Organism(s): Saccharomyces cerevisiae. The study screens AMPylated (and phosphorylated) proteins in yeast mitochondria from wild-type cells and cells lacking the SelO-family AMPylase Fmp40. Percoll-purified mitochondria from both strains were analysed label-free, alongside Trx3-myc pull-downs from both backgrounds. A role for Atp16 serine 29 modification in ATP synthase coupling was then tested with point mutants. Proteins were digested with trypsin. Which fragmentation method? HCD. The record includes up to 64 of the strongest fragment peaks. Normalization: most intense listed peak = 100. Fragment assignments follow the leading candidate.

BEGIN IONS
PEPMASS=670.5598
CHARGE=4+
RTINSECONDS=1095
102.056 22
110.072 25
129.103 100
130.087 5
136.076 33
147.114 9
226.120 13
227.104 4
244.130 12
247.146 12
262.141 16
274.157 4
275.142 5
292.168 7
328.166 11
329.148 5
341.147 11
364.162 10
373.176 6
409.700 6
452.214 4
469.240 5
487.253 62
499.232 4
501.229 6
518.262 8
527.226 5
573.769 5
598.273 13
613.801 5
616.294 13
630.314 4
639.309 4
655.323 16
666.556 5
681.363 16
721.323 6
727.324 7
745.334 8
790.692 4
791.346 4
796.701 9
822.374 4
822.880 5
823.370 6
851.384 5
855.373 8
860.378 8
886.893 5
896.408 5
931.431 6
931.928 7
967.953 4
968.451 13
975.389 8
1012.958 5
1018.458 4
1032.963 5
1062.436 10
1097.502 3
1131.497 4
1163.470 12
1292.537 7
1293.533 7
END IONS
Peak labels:
147.11: y1 +K
262.14: y2 +D
487.25: y4 +PQ
244.13: y4^2+
616.29: y5 +E
745.33: y6 +E
373.18: y6^2+
860.38: y7 +D
975.39: y8 +D
1062.44: y9 +S
1163.47: y10 +T
1292.54: y11 +E
931.43: y16^2+
1012.96: y17^2+ +Y
721.32: y18^3+ +H
796.70: y20^3+ +PE
292.17: b2 +KY
518.26: b4 +PE
655.32: b5 +H
328.17: b5^2+
409.70: b6^2+ +Y
1018.46: b8 +AE
573.77: b9^2+ +Q
630.31: b10^2+ +L
967.95: b16^2+
129.10: y1-H2O
130.09: y1-NH3
469.24: y4-H2O
598.27: y5-H2O
727.32: y6-H2O
364.16: y6-H2O^2+
822.37: y14-H2O^2+
822.88: y14-NH3^2+
886.89: y15-H2O^2+
274.16: b2-H2O
275.14: b2-NH3
501.23: b4-NH3
226.12: int. PQ
227.10: int. PE
329.15: int. AEQ
341.15: int. PQD
527.23: int. YPEH
102.06: Imm-E
110.07: Imm-H
136.08: Imm-Y
931.93: y16^2+ isotope
1293.53: y11 isotope
Match: KYPEHYAEQLKETSDDEEPQDK
Posterior probability: 0.99
Close rivals: none
Mods: none
Error: +4.4 ppm
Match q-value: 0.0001
From protein: Mitochondrial intermembrane space import and assembly protein 40 (MIA40, P36046)
Location: 343-364
Measured neutral mass: 2678.210 Da
Residues the ladder does not order: K1-Y2, P3-E4, A7-E8, P19-Q20